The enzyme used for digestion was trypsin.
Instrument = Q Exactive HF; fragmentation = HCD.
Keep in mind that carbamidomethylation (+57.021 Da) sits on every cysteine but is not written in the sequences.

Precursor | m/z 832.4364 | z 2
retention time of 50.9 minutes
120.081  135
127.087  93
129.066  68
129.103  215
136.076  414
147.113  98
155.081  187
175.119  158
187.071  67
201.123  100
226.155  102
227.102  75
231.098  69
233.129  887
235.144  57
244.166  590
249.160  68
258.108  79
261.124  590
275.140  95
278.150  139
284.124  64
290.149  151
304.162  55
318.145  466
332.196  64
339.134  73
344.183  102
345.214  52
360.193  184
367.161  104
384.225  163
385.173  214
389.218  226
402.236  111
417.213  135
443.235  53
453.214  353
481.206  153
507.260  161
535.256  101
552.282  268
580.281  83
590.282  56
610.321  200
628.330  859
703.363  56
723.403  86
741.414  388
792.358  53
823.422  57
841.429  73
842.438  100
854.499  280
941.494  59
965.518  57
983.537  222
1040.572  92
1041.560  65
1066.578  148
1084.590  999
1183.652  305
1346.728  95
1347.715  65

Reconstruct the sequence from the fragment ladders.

Taking the precursor at m/z 832.4364 with its charge of 2+, we get a neutral mass of 1662.858 Da.

We read the y series from the C-terminus, starting from water plus a proton (19.018):
y1 147.113: +128.095 = K
y2 244.166: +97.053 = P
y3 345.214: +101.048 = T
y4 402.236: +57.022 = G
y6 628.330: +226.094 = a gap that fits E + P (order open)
y7 741.414: +113.084 = L/I
y8 854.499: +113.085 = L/I
y9 983.537: +129.038 = E
y10 1084.590: +101.053 = T
y11 1183.652: +99.062 = V
y12 1346.728: +163.076 = Y
From the end of the y ladder to the whole peptide (MH+): 317.14 = a gap that fits M + W (order open)

b series (read from the N-terminus; start 1.007, a proton):
b(n) 318.145: +317.138 = a gap that fits M + W (order open)
b(n) 481.206: +163.061 = Y
b(n) 580.281: +99.075 = V

That gives <317.138>YVTELL<226.094>GTPK; these steps do not settle the rest. Leu and Ile weigh the same, so both are written L.

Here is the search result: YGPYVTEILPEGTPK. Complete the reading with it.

- YGP: calculated 317.138, observed 317.138
- PE: calculated 226.095, observed 226.094
Whole peptide: calculated 1662.850 Da, measured 1662.858.

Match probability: 98%
Peak labels:
m/z 127.087: int. GP-CO
m/z 129.103: y1-H2O
m/z 136.076: immonium Y
m/z 147.113: y1
m/z 155.081: int. GP
m/z 187.071: int. EG
m/z 201.123: int. VT
m/z 226.155: y2-H2O
m/z 227.102: int. PE
m/z 231.098: int. TE
m/z 233.129: int. PY-CO
m/z 244.166: y2
m/z 261.124: int. PY
m/z 284.124: int. PEG
m/z 290.149: a3
m/z 318.145: b3
m/z 344.183: int. TEI
m/z 345.214: y3
m/z 360.193: int. PYV
m/z 384.225: y4-H2O
m/z 385.173: int. PEGT
m/z 402.236: y4
m/z 417.213: int. GPYV
m/z 453.214: a4
m/z 481.206: b4
m/z 552.282: a5
m/z 580.281: b5
m/z 590.282: int. PYVTE
m/z 610.321: y6-H2O
m/z 628.330: y6
m/z 703.363: int. PYVTEI
m/z 723.403: y7-H2O
m/z 741.414: y7
m/z 792.358: b7-H2O
m/z 823.422: p-H2O^2
m/z 854.499: y8
m/z 983.537: y9
m/z 1066.578: y10-H2O
m/z 1084.590: y10
m/z 1183.652: y11
m/z 1346.728: y12